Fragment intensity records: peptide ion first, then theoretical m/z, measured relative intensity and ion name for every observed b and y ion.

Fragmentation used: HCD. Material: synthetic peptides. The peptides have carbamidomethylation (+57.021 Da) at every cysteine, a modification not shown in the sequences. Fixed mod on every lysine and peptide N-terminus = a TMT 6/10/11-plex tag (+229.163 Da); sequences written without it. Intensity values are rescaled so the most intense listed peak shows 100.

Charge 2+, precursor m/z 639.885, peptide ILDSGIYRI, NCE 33
moz: 343.254; int: 30.0; label: b1
moz: 456.338; int: 10.0; label: b2
moz: 571.365; int: 100.0; label: b3
moz: 574.337; int: 40.0; label: b8^2+
moz: 708.404; int: 80.0; label: y6
moz: 715.419; int: 20.0; label: b5
moz: 823.431; int: 10.0; label: y7
moz: 828.503; int: 20.0; label: b6
moz: 936.515; int: 20.0; label: y8

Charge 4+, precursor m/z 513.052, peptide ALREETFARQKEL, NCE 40
moz: 132.102; int: 13.6; label: y1
moz: 285.700; int: 36.4; label: b3^2+
moz: 301.207; int: 70.5; label: b1
moz: 414.291; int: 63.6; label: b2
moz: 414.742; int: 38.6; label: b5^2+
moz: 435.249; int: 13.6; label: b9^3+
moz: 465.266; int: 43.2; label: b6^2+
moz: 487.303; int: 25.0; label: y6^2+
moz: 538.801; int: 63.6; label: b7^2+
moz: 560.837; int: 63.6; label: y7^2+
moz: 574.319; int: 52.3; label: b8^2+
moz: 611.361; int: 100.0; label: y8^2+
moz: 618.402; int: 36.4; label: y3
moz: 652.370; int: 22.7; label: b9^2+
moz: 675.883; int: 34.1; label: y9^2+
moz: 716.399; int: 20.5; label: b10^2+
moz: 740.404; int: 38.6; label: y10^2+
moz: 746.461; int: 22.7; label: y4

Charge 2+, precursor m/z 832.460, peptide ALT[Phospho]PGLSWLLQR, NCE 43
moz: 175.119; int: 47.0; label: y1
moz: 301.207; int: 100.0; label: b1
moz: 303.178; int: 8.0; label: y2
moz: 414.291; int: 37.0; label: b2
moz: 416.262; int: 8.0; label: y3
moz: 458.274; int: 97.0; label: y7^2+
moz: 529.346; int: 9.0; label: y4
moz: 715.425; int: 7.0; label: y5
moz: 749.380; int: 4.0; label: b5
moz: 802.457; int: 9.0; label: y6
moz: 972.562; int: 5.0; label: y8
moz: 1069.615; int: 43.0; label: y9

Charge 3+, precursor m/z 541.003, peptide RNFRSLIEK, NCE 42
moz: 193.639; int: 2.7; label: b1^2+
moz: 250.661; int: 2.7; label: b2^2+
moz: 376.276; int: 86.5; label: y1
moz: 386.271; int: 18.9; label: b1
moz: 402.246; int: 18.9; label: b4^2+
moz: 445.762; int: 5.4; label: b5^2+
moz: 487.813; int: 5.4; label: y6^2+
moz: 500.314; int: 2.7; label: b2
moz: 502.304; int: 10.8; label: b6^2+
moz: 505.318; int: 100.0; label: y2
moz: 558.846; int: 8.1; label: b7^2+
moz: 561.348; int: 10.8; label: y7^2+
moz: 618.402; int: 62.2; label: y3
moz: 623.367; int: 29.7; label: b8^2+
moz: 647.383; int: 13.5; label: b3
moz: 731.486; int: 18.9; label: y4
moz: 803.484; int: 2.7; label: b4
moz: 818.518; int: 27.0; label: y5

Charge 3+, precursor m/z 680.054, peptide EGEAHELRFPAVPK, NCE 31
moz: 237.168; int: 2.0; label: y2^2+
moz: 359.213; int: 10.0; label: b1
moz: 370.747; int: 2.0; label: y5^2+
moz: 376.276; int: 13.0; label: y1
moz: 377.190; int: 3.0; label: b5^2+
moz: 416.234; int: 3.0; label: b2
moz: 441.711; int: 10.0; label: b6^2+
moz: 473.328; int: 56.0; label: y2
moz: 498.253; int: 5.0; label: b7^2+
moz: 522.332; int: 2.0; label: y7^2+
moz: 545.277; int: 15.0; label: b3
moz: 572.397; int: 5.0; label: y3
moz: 576.304; int: 35.0; label: b8^2+
moz: 578.874; int: 100.0; label: y8^2+
moz: 616.314; int: 8.0; label: b4
moz: 643.434; int: 6.0; label: y4
moz: 649.838; int: 19.0; label: b9^2+
moz: 711.925; int: 5.0; label: y10^2+
moz: 733.883; int: 9.0; label: b11^2+
moz: 740.487; int: 32.0; label: y5
moz: 747.443; int: 21.0; label: y11^2+
moz: 753.373; int: 8.0; label: b5
moz: 783.417; int: 23.0; label: b12^2+
moz: 831.944; int: 2.0; label: b13^2+
moz: 840.475; int: 21.0; label: y13^2+
moz: 882.415; int: 44.0; label: b6
moz: 887.555; int: 15.0; label: y6
moz: 995.500; int: 4.0; label: b7
moz: 1565.827; int: 5.0; label: b12

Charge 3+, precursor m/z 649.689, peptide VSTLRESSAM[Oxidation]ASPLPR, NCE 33
moz: 175.119; int: 100.0; label: y1
moz: 241.658; int: 4.4; label: y4^2+
moz: 272.172; int: 40.0; label: y2
moz: 285.174; int: 4.4; label: y5^2+
moz: 329.239; int: 33.3; label: b1
moz: 393.755; int: 64.5; label: b5^2+
moz: 394.210; int: 6.7; label: y7^2+
moz: 416.271; int: 8.9; label: b2
moz: 458.277; int: 22.2; label: b6^2+
moz: 482.309; int: 66.7; label: y4
moz: 501.793; int: 15.6; label: b7^2+
moz: 517.318; int: 24.4; label: b3
moz: 545.309; int: 15.6; label: b8^2+
moz: 569.341; int: 42.2; label: y5
moz: 580.827; int: 31.1; label: b9^2+
moz: 630.402; int: 26.7; label: b4
moz: 640.378; int: 80.0; label: y6
moz: 654.345; int: 24.4; label: b10^2+
moz: 689.864; int: 20.0; label: b11^2+
moz: 733.380; int: 57.8; label: b12^2+
moz: 787.413; int: 15.6; label: y7
moz: 809.914; int: 22.2; label: y15^2+
moz: 838.448; int: 44.4; label: b14^2+
moz: 858.450; int: 6.7; label: y8
moz: 886.974; int: 11.1; label: b15^2+
moz: 945.482; int: 6.7; label: y9
moz: 1032.514; int: 6.7; label: y10

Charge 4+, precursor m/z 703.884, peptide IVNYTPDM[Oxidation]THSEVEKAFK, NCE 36
moz: 343.254; int: 20.0; label: b1
moz: 376.276; int: 12.0; label: y1
moz: 442.323; int: 17.0; label: b2
moz: 476.323; int: 13.0; label: y4^2+
moz: 511.633; int: 21.0; label: y9^3+
moz: 523.344; int: 10.0; label: y2
moz: 540.845; int: 15.0; label: y5^2+
moz: 545.315; int: 4.0; label: y10^3+
moz: 556.366; int: 56.0; label: b3
moz: 590.379; int: 21.0; label: y6^2+
moz: 632.669; int: 1.0; label: y12^3+
moz: 654.900; int: 31.0; label: y7^2+
moz: 665.020; int: 15.0; label: y13^3+
moz: 698.416; int: 100.0; label: y8^2+
moz: 709.353; int: 2.0; label: b10^2+
moz: 719.429; int: 46.0; label: b4
moz: 752.869; int: 2.0; label: b11^2+
moz: 764.065; int: 1.0; label: b16^3+
moz: 766.945; int: 38.0; label: y9^2+
moz: 817.469; int: 18.0; label: y10^2+
moz: 820.477; int: 54.0; label: b5
moz: 890.987; int: 3.0; label: y11^2+
moz: 948.500; int: 3.0; label: y12^2+
moz: 997.027; int: 14.0; label: y13^2+
moz: 1032.556; int: 20.0; label: b7
moz: 1047.551; int: 1.0; label: y14^2+
moz: 1080.682; int: 3.0; label: y5
moz: 1280.639; int: 4.0; label: b9
moz: 1308.793; int: 2.0; label: y7
moz: 1395.825; int: 3.0; label: y8

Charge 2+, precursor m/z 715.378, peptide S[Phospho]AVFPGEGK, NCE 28
moz: 358.711; int: 3.0; label: y5^2+
moz: 376.276; int: 7.0; label: y1
moz: 397.169; int: 25.0; label: b1
moz: 432.245; int: 2.0; label: y6^2+
moz: 433.297; int: 25.0; label: y2
moz: 468.206; int: 5.0; label: b2
moz: 562.340; int: 3.0; label: y3
moz: 567.274; int: 30.0; label: b3
moz: 619.361; int: 6.0; label: y4
moz: 714.343; int: 42.0; label: b4
moz: 716.414; int: 100.0; label: y5
moz: 863.482; int: 31.0; label: y6
moz: 962.551; int: 8.0; label: y7
moz: 997.459; int: 3.0; label: b7
moz: 1033.588; int: 11.0; label: y8